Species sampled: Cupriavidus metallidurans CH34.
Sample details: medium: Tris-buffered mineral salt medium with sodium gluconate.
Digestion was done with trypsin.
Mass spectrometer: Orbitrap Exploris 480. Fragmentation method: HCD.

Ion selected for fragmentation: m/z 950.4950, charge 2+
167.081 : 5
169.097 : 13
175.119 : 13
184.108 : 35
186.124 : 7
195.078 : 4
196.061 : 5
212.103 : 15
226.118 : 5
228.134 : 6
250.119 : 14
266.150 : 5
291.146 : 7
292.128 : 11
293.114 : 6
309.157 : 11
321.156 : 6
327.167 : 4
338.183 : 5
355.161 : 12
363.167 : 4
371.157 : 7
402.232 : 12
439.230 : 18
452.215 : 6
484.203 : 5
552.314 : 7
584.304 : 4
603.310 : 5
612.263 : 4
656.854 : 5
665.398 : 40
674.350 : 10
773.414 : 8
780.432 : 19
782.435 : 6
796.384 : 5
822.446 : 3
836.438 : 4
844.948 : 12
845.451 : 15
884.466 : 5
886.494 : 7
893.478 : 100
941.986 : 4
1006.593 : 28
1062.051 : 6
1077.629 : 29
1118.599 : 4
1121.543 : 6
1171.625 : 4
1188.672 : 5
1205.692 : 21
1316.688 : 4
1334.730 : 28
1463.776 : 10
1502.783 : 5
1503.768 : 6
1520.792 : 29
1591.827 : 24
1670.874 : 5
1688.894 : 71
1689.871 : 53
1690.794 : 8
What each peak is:
  175.119 y1 +R
  338.183 y2 +Y
  439.230 y3 +T
  552.314 y4 +I
  665.398 y5 +L
  780.432 y6 +D
  1006.593 y8 +LL
  1077.629 y9 +A
  1205.692 y10 +Q
  1334.730 y11 +E
  1463.776 y12 +E
  1520.792 y13 +G
  1591.827 y14 +A
  1688.894 y15 +P
  844.948 y15(2+)
  893.478 y16(2+) +P
  212.103 b2 +NP
  309.157 b3 +P
  321.156 y2-NH3
  1188.672 y10-NH3
  1502.783 y13-H2O
  1503.768 y13-NH3
  1670.874 y15-H2O
  836.438 y15-NH3(2+)
  884.466 y16-H2O(2+)
  195.078 b2-NH3
  291.146 b3-H2O
  292.128 b3-NH3
  363.167 b4-NH3
  184.108 a2
  941.986 p-NH3(2+)
  169.097 internal PA
  226.118 internal PAG
  266.150 internal PPA
  355.161 internal PAGE
  452.215 internal PPAGE
  484.203 internal PAGEE
  612.263 internal PAGEEQ
  845.451 y15(2+) M+1
Proposed peptide: NPPAGEEQALLDLITYR, 99%
Chemical formula: C84H134N22O28
Error: +0.9 ppm
Share of listed intensity explained: 76%
Residues whose order the peaks leave open: none